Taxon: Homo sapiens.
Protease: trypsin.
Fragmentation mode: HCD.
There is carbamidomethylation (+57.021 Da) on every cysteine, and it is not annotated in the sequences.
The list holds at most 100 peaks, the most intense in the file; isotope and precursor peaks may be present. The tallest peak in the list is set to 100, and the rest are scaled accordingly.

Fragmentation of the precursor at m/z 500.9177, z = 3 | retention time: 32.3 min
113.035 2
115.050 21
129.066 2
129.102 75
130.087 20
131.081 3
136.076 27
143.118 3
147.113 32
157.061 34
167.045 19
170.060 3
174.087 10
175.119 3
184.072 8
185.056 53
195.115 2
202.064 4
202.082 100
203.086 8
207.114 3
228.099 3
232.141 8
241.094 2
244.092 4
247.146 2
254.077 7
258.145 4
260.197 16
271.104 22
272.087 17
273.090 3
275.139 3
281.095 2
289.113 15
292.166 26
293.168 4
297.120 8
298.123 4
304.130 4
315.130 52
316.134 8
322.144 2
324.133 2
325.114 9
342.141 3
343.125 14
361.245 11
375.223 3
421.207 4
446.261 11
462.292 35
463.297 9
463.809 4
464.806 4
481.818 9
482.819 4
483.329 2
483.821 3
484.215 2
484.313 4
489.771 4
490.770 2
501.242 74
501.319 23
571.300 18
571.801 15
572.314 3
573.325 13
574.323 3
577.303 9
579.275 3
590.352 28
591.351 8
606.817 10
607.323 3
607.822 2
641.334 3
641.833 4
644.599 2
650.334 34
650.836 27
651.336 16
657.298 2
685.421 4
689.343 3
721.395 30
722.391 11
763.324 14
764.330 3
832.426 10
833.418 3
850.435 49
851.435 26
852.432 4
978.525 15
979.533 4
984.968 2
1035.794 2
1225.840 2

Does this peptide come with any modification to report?
No modification to report.

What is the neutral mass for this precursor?
The calculation (m/z − 1.00728) × 3 returns 1499.731 Da.

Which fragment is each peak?
- 202.082: b2
- 129.102: y1-H2O
- 185.056: b2-NH3
- 850.435: y7
- 462.292: y4
- 650.334: y11 2+
- 147.113: y1
- 721.395: y6
- 590.352: y5
- 650.836: y11 2+ isotope
- 136.076: immonium Y
- 851.435: y7 isotope
- 292.166: int. YK
- 271.104: b3-H2O
- 130.087: y1-NH3
- 571.300: y9 2+
- 272.087: b3-NH3
- 651.336: y11 2+ 2nd isotope
- 260.197: y2
- 571.801: y9 2+ isotope
- 978.525: y8
- 289.113: b3
- 763.324: b7-NH3
- 343.125: b4-NH3
- 573.325: y5-NH3
- 361.245: y3
- 606.817: y10 2+
- 174.087: a2
- 832.426: y7-H2O
- 463.297: y4 isotope
- 184.072: b2-H2O
- 203.086: b2 isotope
- 591.351: y5 isotope
- 852.432: y7 2nd isotope
- 489.771: y8 2+
- 641.833: y11-H2O 2+ isotope
- 258.145: int. KE
- 979.533: y8 isotope
- 421.207: int. YKE
- 293.168: int. YK isotope
- 641.334: y11-H2O 2+
- 607.323: y10 2+ isotope
- 764.330: b7-NH3 isotope
- 342.141: b4-H2O
- 574.323: y5-NH3 isotope
- 273.090: b3-NH3 isotope
- 607.822: y10 2+ 2nd isotope

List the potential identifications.
SNSAYKEMQTTLK
How sure: secure, 99%
Alternative assignments: -

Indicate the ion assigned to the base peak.
That's b2 at m/z 202.082, in other words the first 2 residues (SN), charge 1+.

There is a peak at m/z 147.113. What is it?
The ion y1 accounts for m/z 147.113: the last residue (K), charge 1+.

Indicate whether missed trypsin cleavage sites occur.
1: after K6.

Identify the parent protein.
Coiled-coil domain-containing protein 60 (CCDC60, Q8IWA6), residues 333 to 345.